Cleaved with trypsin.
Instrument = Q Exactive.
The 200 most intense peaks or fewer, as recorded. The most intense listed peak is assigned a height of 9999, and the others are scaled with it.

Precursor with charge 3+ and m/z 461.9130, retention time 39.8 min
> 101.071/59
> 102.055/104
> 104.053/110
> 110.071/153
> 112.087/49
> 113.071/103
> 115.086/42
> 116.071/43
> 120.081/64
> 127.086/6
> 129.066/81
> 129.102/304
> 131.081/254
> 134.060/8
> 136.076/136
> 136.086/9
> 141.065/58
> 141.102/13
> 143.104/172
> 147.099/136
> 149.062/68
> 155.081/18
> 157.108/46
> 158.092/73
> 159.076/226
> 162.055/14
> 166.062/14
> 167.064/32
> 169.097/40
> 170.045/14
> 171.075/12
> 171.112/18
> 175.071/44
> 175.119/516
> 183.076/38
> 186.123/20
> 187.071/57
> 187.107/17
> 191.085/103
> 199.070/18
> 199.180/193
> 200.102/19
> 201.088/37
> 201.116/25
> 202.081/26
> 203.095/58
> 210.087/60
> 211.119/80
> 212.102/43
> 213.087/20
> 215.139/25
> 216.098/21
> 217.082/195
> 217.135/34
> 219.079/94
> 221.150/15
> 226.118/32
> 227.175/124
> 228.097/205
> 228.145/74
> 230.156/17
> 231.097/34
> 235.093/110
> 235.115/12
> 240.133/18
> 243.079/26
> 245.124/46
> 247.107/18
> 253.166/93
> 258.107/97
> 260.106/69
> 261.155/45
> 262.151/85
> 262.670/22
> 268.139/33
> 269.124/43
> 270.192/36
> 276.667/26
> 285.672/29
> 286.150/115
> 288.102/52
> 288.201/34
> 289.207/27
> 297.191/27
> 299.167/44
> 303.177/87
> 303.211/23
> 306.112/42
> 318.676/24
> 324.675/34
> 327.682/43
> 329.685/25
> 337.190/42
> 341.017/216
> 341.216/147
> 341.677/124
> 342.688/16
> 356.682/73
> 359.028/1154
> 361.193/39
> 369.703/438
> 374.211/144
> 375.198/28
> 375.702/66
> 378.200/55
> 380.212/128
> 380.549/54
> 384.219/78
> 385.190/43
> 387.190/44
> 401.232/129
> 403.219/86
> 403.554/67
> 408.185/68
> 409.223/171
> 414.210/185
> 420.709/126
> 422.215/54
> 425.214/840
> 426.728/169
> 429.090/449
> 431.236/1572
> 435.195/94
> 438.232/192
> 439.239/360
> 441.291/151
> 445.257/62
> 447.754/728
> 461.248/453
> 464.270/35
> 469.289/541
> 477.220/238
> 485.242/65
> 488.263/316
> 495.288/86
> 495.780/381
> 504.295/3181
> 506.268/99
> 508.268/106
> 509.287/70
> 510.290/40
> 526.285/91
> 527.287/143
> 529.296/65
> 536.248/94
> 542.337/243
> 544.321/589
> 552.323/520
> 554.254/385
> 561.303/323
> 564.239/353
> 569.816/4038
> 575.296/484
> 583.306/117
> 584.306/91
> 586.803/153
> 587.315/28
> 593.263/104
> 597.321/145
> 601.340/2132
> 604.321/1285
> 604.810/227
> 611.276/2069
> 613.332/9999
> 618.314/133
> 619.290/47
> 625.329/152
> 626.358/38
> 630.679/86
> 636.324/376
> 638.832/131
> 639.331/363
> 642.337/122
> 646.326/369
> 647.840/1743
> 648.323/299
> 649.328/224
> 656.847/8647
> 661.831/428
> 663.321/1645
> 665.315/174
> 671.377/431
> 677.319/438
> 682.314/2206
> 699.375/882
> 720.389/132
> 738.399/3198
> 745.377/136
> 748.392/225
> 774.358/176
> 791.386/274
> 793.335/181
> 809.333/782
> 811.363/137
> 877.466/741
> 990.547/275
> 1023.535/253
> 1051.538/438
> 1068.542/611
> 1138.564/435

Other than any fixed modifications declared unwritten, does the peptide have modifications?
Modifications to report: none.

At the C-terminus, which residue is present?
It is arginine (R).

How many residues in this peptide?
13 residues long.

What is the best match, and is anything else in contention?
ASSMLRHGLGAQR
Probability correct: 99%

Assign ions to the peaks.
ion	m/z
immonium Q	101.07
immonium M	104.05
immonium H	110.07
immonium R-NH3	112.09
int GA	129.07
a2	131.08
b2-H2O	141.07
y1-H2O	157.11
y1-NH3	158.09
b2	159.08
int GL	171.11
int SS	175.07
y1	175.12
int SM-CO	191.09
int AQ	200.10
int SM	219.08
b3-H2O	228.10
int LR	270.19
y2-NH3	286.15
int SSM-H2O	288.10
y2	303.18
int SSM	306.11
y7-NH3²⁺	361.19
y7²⁺	369.70
y3	374.21
y10³⁺	380.21
y10³⁺ M+1	380.55
int MLR	401.23
y11³⁺	409.22
y4-NH3	414.21
b8²⁺	420.71
y4	431.24
y12³⁺	438.23
y8-NH3²⁺	439.24
y8²⁺	447.75
int LRHG	464.27
int SMLR	488.26
y9-NH3²⁺	495.78
y9²⁺	504.30
y5	544.32
y10-NH3²⁺	561.30
y10²⁺	569.82
y6	601.34
y11-H2O²⁺	604.32
y11²⁺	613.33
y12-H2O²⁺	647.84
y12²⁺	656.85
y7	738.40
y8-NH3	877.47